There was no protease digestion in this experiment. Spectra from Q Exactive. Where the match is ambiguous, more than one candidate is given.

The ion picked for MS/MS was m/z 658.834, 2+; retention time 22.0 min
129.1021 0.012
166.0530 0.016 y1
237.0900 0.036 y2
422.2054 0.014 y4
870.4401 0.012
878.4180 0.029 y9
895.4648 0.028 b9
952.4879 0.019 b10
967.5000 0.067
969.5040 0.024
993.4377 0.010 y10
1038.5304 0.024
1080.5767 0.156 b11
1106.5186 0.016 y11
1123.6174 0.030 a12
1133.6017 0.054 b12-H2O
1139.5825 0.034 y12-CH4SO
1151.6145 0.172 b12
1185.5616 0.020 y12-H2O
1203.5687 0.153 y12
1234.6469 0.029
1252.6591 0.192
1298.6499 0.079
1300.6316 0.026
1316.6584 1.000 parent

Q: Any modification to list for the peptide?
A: Yes. Modification(s): oxidation on M13.

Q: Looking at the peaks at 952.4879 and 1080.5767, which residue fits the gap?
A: A difference of 128.0888 is observed; it matches lysine (K), residue mass 128.0950.

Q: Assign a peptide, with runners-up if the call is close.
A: LPIDRGGGEGKAM[Oxidation] - 0.99